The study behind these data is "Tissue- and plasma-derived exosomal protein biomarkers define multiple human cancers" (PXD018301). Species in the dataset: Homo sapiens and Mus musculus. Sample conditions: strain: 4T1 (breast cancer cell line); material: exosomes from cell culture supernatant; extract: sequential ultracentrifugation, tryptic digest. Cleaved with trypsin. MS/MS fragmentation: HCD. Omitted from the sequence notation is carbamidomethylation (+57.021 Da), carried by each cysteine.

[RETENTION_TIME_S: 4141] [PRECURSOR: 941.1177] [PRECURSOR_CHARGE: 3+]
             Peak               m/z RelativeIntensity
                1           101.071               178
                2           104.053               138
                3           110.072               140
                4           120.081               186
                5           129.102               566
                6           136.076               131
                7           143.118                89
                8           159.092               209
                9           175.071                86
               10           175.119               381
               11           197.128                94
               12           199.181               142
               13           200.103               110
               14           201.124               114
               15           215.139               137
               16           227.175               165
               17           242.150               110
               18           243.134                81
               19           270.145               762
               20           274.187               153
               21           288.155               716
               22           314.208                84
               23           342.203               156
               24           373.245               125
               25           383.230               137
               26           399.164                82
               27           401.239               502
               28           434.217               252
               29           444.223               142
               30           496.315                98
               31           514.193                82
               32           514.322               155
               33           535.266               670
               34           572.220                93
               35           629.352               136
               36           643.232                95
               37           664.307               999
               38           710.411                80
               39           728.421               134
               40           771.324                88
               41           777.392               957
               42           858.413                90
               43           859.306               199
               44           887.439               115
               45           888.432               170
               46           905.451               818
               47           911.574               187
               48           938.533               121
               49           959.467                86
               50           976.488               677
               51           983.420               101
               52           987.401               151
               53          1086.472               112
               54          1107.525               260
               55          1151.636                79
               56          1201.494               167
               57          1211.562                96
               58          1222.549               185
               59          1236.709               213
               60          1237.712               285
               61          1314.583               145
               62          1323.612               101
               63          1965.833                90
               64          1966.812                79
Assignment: SSILLDVKPWDDETDMAQLETCVR, 99%
Modified residues: only the fixed ones
Formula: C120H193N31O43S2
Intensity explained: 77%
Annotated peaks: 175.119 [y1], 274.187 [y2], 434.217 [y3], 535.266 [y4], 664.307 [y5], 777.392 [y6], 905.451 [y7], 976.488 [y8], 1107.525 [y9], 1222.549 [y10], 1323.612 [y11], 1965.833 [y16], 983.420 [y16^2+], 175.071 [b2], 288.155 [b3], 401.239 [b4], 514.322 [b5], 629.352 [b6], 728.421 [b7], 887.439 [y7-18], 888.432 [y7-17], 444.223 [y7-18^2+], 959.467 [y8-17], 270.145 [b3-18], 383.230 [b4-18], 496.315 [b5-18], 710.411 [b7-18], 373.245 [a4], 199.181 [int IL-28], 200.103 [int AQ], 201.124 [int SI], 215.139 [int LE-28], 227.175 [int IL], 242.150 [int QL], 243.134 [int LE], 314.208 [int SIL], 342.203 [int LLD], 399.164 [int PWD], 514.193 [int PWDD], 643.232 [int PWDDE], 101.071 [immonium Q], 104.053 [immonium M], 159.092 [immonium W]